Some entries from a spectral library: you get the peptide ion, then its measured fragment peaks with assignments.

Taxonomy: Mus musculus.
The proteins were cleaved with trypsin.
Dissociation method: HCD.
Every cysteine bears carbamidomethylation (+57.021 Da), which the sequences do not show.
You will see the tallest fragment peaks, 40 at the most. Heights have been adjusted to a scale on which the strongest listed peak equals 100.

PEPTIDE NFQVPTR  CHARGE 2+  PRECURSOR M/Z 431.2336
101.071 / 18 imm Q
110.072 / 5
112.087 / 5 imm R-NH3
120.081 / 55 imm F
129.103 / 21
130.065 / 9
130.087 / 7
136.076 / 5
147.113 / 10
158.093 / 16 y1-NH3
175.087 / 12
175.119 / 42 y1
185.129 / 7
208.954 / 46
210.951 / 23
213.124 / 5
217.098 / 15
234.124 / 59 a2
245.093 / 5 b2-NH3
248.161 / 10
262.119 / 11 b2
276.135 / 8 int(FQ)
320.920 / 7
356.125 / 6
356.194 / 16 y3-NH3
359.241 / 18
361.026 / 15
369.226 / 14
373.152 / 5 b3-NH3
373.220 / 59 y3
387.236 / 100
390.178 / 13 b3
434.226 / 7
472.289 / 48 y4
582.338 / 8 y5-H2O
583.321 / 16 y5-NH3
600.348 / 72 y5
747.417 / 5 y6
749.364 / 5
757.402 / 50
Probability: 0.99

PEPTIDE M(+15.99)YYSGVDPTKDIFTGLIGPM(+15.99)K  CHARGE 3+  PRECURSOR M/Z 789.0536
102.055 / 15
120.080 / 56 imm F
129.102 / 60 y1-H2O
136.075 / 77 imm Y
147.112 / 45 y1
175.118 / 15
201.123 / 19
219.112 / 26
260.196 / 20
276.098 / 16
283.111 / 100 a2
311.105 / 36 b2
327.202 / 22 y3-CH4SO
345.143 / 16
384.224 / 32 y4-CH4SO
391.200 / 22 y3
410.169 / 15 b3-CH4SO
442.229 / 13 int(DPTK)
448.221 / 50 y4
474.169 / 40 b3
561.306 / 16 y5
637.274 / 13 b11^2
674.379 / 28
731.411 / 23 y7
731.893 / 13
735.420 / 19 y14-CH4SO^2
767.419 / 26 y14^2
780.401 / 19
832.459 / 24 y8
845.461 / 19
914.495 / 27 y18-CH4SO^2
915.531 / 18 y9-CH4SO
946.493 / 29 y18^2
952.439 / 13
979.525 / 32 y9
996.025 / 23 y19-CH4SO^2
1028.024 / 22 y19^2
1033.590 / 15
1162.633 / 17
1207.638 / 17 y11
Probability: 0.99

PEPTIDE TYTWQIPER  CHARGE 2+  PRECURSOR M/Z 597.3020
101.071 / 13 imm Q
102.055 / 3 imm E
103.276 / 4
110.071 / 3
120.080 / 7
129.065 / 4
129.102 / 6
130.065 / 4
132.080 / 3
136.075 / 16 imm Y
147.112 / 4
155.081 / 5
159.091 / 12 imm W
175.118 / 20 y1
192.101 / 5
193.097 / 4
237.123 / 100 a2
260.139 / 12 int(TW-CO)
265.117 / 26 b2
270.123 / 3 int(TW-H2O)
288.133 / 10 int(TW)
315.144 / 5 int(WQ)
348.154 / 5 b3-H2O
366.165 / 8 b3
384.187 / 12 y3-NH3
401.213 / 40 y3
416.192 / 6 int(TWQ)
514.297 / 27 y4
534.233 / 3 b4-H2O
624.345 / 4 y5-H2O
625.328 / 7 y5-NH3
642.355 / 47 y5
737.340 / 3
828.434 / 43 y6
885.455 / 3
909.388 / 3
911.470 / 3 y7-H2O
929.481 / 78 y7
939.466 / 3
1095.452 / 9
Probability: 0.99